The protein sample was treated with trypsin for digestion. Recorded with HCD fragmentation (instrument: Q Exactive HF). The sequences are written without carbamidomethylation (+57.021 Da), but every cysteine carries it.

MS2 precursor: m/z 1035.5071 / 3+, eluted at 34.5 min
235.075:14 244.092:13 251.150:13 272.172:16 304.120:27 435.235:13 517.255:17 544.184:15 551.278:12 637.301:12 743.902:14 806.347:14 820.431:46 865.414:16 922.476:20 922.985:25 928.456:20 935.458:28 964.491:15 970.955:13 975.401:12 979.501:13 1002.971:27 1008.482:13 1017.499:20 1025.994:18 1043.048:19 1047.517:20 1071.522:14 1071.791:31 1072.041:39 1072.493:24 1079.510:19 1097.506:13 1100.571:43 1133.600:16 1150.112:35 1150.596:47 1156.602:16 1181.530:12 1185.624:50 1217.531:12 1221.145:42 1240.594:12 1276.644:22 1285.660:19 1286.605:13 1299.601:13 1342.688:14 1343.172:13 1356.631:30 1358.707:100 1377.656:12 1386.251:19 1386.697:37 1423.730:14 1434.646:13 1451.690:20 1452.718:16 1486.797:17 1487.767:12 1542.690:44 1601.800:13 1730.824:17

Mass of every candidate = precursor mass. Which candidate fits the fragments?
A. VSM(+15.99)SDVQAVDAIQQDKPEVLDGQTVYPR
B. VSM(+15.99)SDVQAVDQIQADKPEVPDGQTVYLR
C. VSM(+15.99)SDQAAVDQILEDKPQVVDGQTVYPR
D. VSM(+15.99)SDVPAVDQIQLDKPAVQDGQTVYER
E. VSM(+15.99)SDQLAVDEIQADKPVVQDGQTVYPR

Best fit: C

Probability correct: 99%
Assignments: y12 at 1358.707, y21++ at 1185.624, y7 at 820.431, y19++ at 1100.571, y22++ at 1221.145, y20++ at 1150.112, b13-H2O at 1356.631, y8 at 935.458, y16++ isotope at 922.985, y23-NH3++ at 1276.644, y9-NH3 at 1017.499, y16++ at 922.476, y18++ at 1043.048, y13 at 1486.797, y2 at 272.172, b16-NH3++ at 865.414, y10 at 1133.600, y24++ at 1342.688, int(SM(+15.99)) at 235.075, b8 at 806.347, y13++ at 743.902, y3 at 435.235, y14 at 1601.800, int(DQ) at 244.092, y25-NH3++ at 1377.656